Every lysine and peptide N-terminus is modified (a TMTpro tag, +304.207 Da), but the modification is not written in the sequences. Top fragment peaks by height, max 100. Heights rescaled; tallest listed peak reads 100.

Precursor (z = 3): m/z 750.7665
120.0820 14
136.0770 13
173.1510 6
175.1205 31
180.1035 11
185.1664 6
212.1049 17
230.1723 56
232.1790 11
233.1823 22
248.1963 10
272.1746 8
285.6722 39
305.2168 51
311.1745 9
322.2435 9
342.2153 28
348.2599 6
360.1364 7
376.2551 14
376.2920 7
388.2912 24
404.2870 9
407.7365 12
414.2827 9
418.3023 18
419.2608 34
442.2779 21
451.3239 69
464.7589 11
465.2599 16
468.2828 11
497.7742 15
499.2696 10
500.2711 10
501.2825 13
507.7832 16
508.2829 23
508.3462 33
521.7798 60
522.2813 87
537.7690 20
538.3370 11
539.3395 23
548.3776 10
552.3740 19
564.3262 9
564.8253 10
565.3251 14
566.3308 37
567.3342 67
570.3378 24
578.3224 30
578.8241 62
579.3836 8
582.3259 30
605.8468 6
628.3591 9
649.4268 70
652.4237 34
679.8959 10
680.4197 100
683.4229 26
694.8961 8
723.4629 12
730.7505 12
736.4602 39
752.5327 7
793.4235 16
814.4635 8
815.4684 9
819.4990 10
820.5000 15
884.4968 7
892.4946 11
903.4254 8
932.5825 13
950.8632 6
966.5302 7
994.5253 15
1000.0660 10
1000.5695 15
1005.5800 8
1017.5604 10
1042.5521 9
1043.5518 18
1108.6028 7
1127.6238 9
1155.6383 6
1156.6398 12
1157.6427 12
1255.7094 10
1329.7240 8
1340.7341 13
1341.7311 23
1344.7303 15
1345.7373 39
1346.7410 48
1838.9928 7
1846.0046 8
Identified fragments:
451.32 y1
552.37 y2
649.43 y3
736.46 y4
442.28 b1
570.34 b2
285.67 b2 2+
683.42 b3
342.22 b3 2+
814.46 b4
407.74 b4 2+
464.76 b6 2+
1042.55 b7
521.78 b7 2+
1155.64 b8
578.32 b8 2+
819.50 y5-CH4SO
932.58 y6-CH4SO
414.28 a1
360.14 internal-MGGN
305.22 whole tag
Leading candidate: HQLMGGNLVIM[+15.9949]SPTK (confidence 99%)
Modifications: oxidation on M11
Precursor mass error: +11.3 ppm
Explained intensity: 28%
Backbone bonds with an ion: 11 of 14
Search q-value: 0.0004
Source protein: Contactin-2 (Cntn2, Q61330)
Order taken from the database: V9-M11

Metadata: Source organism: Mus musculus. Sample details: run type: fraction series; material: neocortex; fraction: basic pH fraction 30. The protease used was trypsin. Fragmentation: HCD; instrument: Orbitrap Exploris 480.